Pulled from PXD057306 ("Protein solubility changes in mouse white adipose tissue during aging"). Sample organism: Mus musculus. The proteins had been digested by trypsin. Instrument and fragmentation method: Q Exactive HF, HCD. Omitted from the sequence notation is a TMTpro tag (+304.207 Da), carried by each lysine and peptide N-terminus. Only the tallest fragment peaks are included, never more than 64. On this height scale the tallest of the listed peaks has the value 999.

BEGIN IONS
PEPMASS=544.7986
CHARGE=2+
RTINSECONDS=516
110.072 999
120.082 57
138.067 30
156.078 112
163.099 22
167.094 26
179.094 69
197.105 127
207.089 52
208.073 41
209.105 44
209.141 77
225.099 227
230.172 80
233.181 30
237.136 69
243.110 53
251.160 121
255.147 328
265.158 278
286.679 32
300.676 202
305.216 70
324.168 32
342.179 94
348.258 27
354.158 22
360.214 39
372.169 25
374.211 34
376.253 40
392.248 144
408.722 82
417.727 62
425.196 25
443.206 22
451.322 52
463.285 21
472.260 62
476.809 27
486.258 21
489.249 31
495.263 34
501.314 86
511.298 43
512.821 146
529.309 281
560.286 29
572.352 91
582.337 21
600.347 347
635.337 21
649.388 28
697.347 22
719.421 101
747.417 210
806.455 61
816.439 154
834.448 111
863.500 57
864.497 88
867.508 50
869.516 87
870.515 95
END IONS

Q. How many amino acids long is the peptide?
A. 7 residues in total.

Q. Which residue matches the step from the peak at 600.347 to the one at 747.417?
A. The step is 147.070; phenylalanine (F) has residue mass 147.068 and matches it.

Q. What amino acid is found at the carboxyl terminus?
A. Valine, symbol V.

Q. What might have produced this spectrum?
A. SHAFSHV
Confidence: 99%

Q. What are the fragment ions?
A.
ion	m/z
immonium H	110.072
b3	600.347
y2	255.147
b2	529.309
int. SH	225.099
b4	747.417
b5-H2O	816.439
b1	392.248
int. SH-CO	197.105
b5	834.448
a4	719.421
y3	342.179
a3	572.352
a2	501.314
b5-H2O²⁺	408.722
whole tag	305.216
y2-H2O	237.136
b5²⁺	417.727
a5	806.455
immonium F	120.082
int. SH-H2O	207.089
int. HA	209.105
b2-H2O	511.298
b4²⁺	374.211
y3-H2O	324.168
y4	489.249
y5	560.286
int. FSH	372.169
y6	697.347
int. HAFS	443.206
int. FSH-H2O	354.158
b6²⁺	486.258
b3-H2O	582.337

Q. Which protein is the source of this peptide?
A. PDZ and LIM domain protein 7 (Pdlim7, Q3TJD7), residues 451 to 457.

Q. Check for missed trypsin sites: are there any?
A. None were missed.

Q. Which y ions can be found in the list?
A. y2, y3, y4, y5 and y6.